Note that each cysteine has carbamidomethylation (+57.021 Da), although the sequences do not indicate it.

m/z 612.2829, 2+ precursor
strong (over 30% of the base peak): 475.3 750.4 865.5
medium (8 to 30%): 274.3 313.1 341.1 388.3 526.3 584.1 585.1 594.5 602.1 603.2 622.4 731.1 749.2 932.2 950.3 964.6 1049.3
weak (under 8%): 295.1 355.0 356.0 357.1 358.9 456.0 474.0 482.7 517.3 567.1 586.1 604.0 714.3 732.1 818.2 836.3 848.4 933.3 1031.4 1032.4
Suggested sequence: GDSVDQFSNVR
Certainty: 0.99
Elemental formula: C50H78N16O20
Theoretical neutral mass: 1222.5578 Da
Intensity explained: 78%
Bonds covered: 9 of 10
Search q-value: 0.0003
Precursor neutral mass: 1222.551 Da
Residues whose order the peaks leave open: G1-D2
Peak assignments: {"y2": 274.3, "y3": 388.3, "y4": 475.3, "y5": 622.4, "y6": 750.4, "y7": 865.5, "y8": 964.6, "y8^2+": 482.7, "y9^2+": 526.3, "b6": 602.1, "b7": 749.2, "b8": 836.3, "b9": 950.3, "b10": 1049.3, "y7-NH3": 848.4, "b4-H2O": 341.1, "b6-NH3": 585.1, "b8-H2O": 818.2, "b9-H2O": 932.2, "b10-H2O": 1031.4, "b10-NH3": 1032.4, "b6-H2O or y10^2+": 584.1, "precursor-H2O^2+": 603.2, "b6-NH3 M+1": 586.1}

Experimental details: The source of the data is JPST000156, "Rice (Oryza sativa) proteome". Source species: Oryza sativa. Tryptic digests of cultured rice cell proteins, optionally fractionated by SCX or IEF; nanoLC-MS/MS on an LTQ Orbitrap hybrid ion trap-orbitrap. For digestion, trypsin was used. Analysis was carried out on LTQ Orbitrap. Low-resolution MS/MS; allow 0.5 m/z on fragment masses.